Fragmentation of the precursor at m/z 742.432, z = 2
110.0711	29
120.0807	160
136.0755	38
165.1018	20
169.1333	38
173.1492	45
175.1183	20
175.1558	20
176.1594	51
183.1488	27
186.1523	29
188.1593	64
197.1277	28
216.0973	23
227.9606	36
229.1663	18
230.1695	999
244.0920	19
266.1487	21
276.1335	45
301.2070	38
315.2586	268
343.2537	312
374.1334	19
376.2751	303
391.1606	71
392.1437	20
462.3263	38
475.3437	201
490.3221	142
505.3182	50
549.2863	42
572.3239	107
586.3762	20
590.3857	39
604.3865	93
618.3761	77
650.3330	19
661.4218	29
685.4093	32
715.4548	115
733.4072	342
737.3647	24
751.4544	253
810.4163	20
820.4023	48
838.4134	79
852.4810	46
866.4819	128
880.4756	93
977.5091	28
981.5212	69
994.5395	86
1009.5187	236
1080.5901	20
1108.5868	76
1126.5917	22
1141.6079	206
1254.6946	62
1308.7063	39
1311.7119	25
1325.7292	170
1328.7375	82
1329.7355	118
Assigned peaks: 376.2751 y1 +K(tmt), 475.3437 y2 +V, 604.3865 y3 +E, 751.4544 y4 +F, 866.4819 y5 +D, 994.5395 y6 +Q, 1141.6079 y7 +F, 343.2537 b1 +(tmt)-I, 490.3221 b2 +F, 618.3761 b3 +Q, 733.4072 b4 +D, 880.4756 b5 +F, 1009.5187 b6 +E, 1108.5868 b7 +V, 586.3762 y3-H2O, 977.5091 y6-NH3, 315.2586 a1, 462.3263 a2, 590.3857 a3, 852.4810 a5, 981.5212 a6, 1080.5901 a7, 216.0973 int. QD-CO, 244.0920 int. QD, 276.1335 int. FQ, 374.1334 int. DFE-H2O, 391.1606 int. FQD, 392.1437 int. DFE, 120.0807 Imm-F, 230.1695 intact tag
Rank 1: (tmt)-IFQDFEVK(tmt)
Confidence: almost certain, 99%
Mods: a TMT 6/10/11-plex tag on the N-terminus and a TMT 6/10/11-plex tag on K8; Chemical formula: C65[13C]8H112N12[15N]2O18; Monoisotopic mass: 1482.8488 Da; Explained intensity: 73%; Cleavages seen: 7 of 7; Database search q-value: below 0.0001; Observed mass: 1482.849 Da

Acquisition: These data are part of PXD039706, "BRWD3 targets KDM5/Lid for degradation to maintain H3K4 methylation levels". Source organism: Drosophila melanogaster. Sample conditions: material: embryos; time: 18-24 h after egg laying; extract: anti-HA immunoprecipitation; mixed conditions: BRWD3-HA IP and Oregon-R control IP, 3 replicates each. Digestion of the proteins employed trypsin. The mass spectrometer used was Orbitrap Fusion, with HCD as the fragmentation method.